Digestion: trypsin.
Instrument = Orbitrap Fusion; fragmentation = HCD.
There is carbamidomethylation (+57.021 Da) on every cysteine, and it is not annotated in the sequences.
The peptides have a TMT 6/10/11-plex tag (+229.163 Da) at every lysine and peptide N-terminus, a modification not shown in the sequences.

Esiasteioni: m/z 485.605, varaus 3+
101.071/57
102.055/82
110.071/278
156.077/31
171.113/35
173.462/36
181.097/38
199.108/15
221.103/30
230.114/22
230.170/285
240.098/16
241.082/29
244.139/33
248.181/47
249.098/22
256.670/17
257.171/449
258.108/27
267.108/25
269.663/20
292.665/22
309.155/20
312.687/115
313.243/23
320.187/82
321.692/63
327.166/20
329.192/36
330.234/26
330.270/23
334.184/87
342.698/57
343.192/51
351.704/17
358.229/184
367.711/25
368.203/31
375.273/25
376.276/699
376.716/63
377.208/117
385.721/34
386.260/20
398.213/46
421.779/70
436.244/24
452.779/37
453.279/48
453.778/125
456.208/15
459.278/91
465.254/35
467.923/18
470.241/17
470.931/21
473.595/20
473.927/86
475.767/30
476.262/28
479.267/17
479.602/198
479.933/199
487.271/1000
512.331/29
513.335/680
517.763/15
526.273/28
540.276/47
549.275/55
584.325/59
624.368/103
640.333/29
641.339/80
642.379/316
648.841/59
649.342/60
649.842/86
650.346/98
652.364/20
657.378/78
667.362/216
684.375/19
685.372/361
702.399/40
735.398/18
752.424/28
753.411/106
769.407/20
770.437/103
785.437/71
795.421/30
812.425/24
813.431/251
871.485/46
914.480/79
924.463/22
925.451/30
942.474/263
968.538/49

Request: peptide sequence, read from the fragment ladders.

Precursor m/z = 485.605, charge = 3+, neutral mass = 1453.793 Da.

y series read C-terminus first; origin at water plus a proton (19.018):
y1 376.276: +357.258 = K(+229.16)
y2 513.335: +137.059 = H
y3 642.379: +129.044 = E
y4 770.437: +128.058 = Q
y5 871.485: +101.048 = T
y6 968.538: +97.053 = P
Final y -> MH+: 486.26 = a gap, perhaps A + W, or C(+57.02) + P, or E + Q, after taking off the terminal +229.16

Reading the b ions from the N-terminus, with a proton (1.007) as the start:
b1 358.229: +357.222 = Q with the terminal +229.16
b2 487.271: +129.042 = E
b3 584.325: +97.054 = P
b4 685.372: +101.047 = T
b5 813.431: +128.059 = Q
b6 942.474: +129.043 = E
From: last b ion; to: whole peptide (MH+ - H2O); difference: 494.32 = a gap, perhaps H + K(+229.16)

Spectrum assigned to QEPTQEHK (calc. 1453.793 Da).

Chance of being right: 99%
Peak assignments: {"101.07": "immonium Q", "102.06": "immonium E", "110.07": "immonium H", "171.11": "internal PT-CO", "181.10": "internal PT-H2O", "199.11": "internal PT", "230.11": "internal TQ", "230.17": "intact tag", "240.10": "internal QE-H2O", "249.10": "internal EH-H2O", "257.17": "y2++", "258.11": "internal QE", "267.11": "internal EH", "309.16": "internal PTQ-H2O", "312.69": "y3-H2O++", "321.69": "y3++", "327.17": "internal PTQ", "330.23": "a1", "358.23": "b1", "376.28": "y1", "376.72": "y4-H2O++", "377.21": "y4-NH3++", "385.72": "y4++", "436.24": "y5++", "456.21": "internal EPTQ", "459.28": "a2", "470.24": "b2-NH3", "475.77": "y6-H2O++", "476.26": "y6-NH3++", "479.60": "prec-H2O+++", "479.93": "prec-NH3+++", "487.27": "b2", "513.34": "y2", "584.33": "b3", "624.37": "y3-H2O", "642.38": "y3", "657.38": "a4", "667.36": "b4-H2O", "685.37": "b4", "752.42": "y4-H2O", "753.41": "y4-NH3", "770.44": "y4", "785.44": "a5", "795.42": "b5-H2O", "813.43": "b5", "871.49": "y5", "914.48": "a6", "924.46": "b6-H2O", "925.45": "b6-NH3", "942.47": "b6", "968.54": "y6"}